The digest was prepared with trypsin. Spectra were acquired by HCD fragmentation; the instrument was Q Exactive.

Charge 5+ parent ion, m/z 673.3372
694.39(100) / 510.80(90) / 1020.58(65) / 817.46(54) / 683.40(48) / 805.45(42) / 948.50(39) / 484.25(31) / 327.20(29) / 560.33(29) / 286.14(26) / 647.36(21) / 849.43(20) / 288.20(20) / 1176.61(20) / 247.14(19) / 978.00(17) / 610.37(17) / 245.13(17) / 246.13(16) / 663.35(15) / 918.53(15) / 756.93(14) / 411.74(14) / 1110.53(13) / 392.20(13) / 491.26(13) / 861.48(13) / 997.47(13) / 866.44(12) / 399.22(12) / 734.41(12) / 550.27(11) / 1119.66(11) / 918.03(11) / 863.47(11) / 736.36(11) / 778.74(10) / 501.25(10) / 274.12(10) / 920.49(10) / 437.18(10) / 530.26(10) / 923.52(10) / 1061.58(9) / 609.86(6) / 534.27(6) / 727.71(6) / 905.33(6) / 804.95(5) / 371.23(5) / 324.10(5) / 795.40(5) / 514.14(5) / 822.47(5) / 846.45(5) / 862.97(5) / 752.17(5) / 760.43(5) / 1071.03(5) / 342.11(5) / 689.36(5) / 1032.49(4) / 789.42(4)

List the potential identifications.
LLYC(cam)LWTC(cam)LGQDDDPFFVVPTKPLPPDR (near certain, 99%)

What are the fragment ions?
694.39 y6+; 510.80 y9++; 1020.58 y9+; 683.40 y12++; 805.45 y14++; 484.25 y4+; 327.20 int. PTK; 560.33 y10++; 849.43 b6+; 247.14 int. FV; 978.00 y17++; 245.13 int. PF; 246.13 int. C(cam)L-CO; 663.35 b5+; 756.93 y13++; 411.74 y7++; 1110.53 b8+; 392.20 int. PFF; 491.26 int. PFFV; 550.27 b4+; 1119.66 y10+; 274.12 int. C(cam)L; 920.49 y16++; 437.18 int. LYC(cam); 923.52 y8+; 609.86 y11++; 324.10 int. YC(cam); 822.47 y7+; 862.97 y15++

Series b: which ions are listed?
b4, b5, b6 and b8.

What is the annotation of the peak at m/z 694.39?
That's y6+ at m/z 694.39, in other words the last 6 residues (PLPPDR), charge 1+.